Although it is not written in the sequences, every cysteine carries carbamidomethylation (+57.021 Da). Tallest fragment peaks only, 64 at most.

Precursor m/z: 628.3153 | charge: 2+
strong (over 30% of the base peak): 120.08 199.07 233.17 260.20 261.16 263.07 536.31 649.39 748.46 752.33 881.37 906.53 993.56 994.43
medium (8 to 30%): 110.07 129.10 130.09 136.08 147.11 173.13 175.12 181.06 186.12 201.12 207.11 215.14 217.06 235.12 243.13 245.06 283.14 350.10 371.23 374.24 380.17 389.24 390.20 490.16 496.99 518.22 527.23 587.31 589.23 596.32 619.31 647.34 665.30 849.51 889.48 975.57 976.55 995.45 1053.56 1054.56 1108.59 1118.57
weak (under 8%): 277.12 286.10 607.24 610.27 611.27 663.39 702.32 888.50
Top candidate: M(ox)DSGTVLFEIK
Chance of being right: 99%
Modified residues: oxidation on M1 | Calculated monoisotopic mass: 1254.6166 Da | Bonds covered: 10 of 10 | Taxon: Homo sapiens | Residues the ladder does not order: none
Peak labels:
147.11,y1
260.20,y2
389.24,y3
536.31,y4
649.39,y5
748.46,y6
849.51,y7
906.53,y8
993.56,y9
1108.59,y10
263.07,b2
350.10,b3
607.24,b6
129.10,y1-H2O
130.09,y1-NH3
371.23,y3-H2O
199.07,b2-CH4SO
245.06,b2-H2O
286.10,b3-CH4SO
490.16,b5-H2O
589.23,b6-H2O
702.32,b7-H2O
596.32,p-CH4SO^2
619.31,p-H2O^2
173.13,internal TV-CO
201.12,internal TV
215.14,internal EI-CO
233.17,internal LF-CO
243.13,internal EI
261.16,internal LF
277.12,internal FE
390.20,internal LFE
120.08,F immonium

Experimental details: Species: Homo sapiens. Spectra were acquired by HCD fragmentation.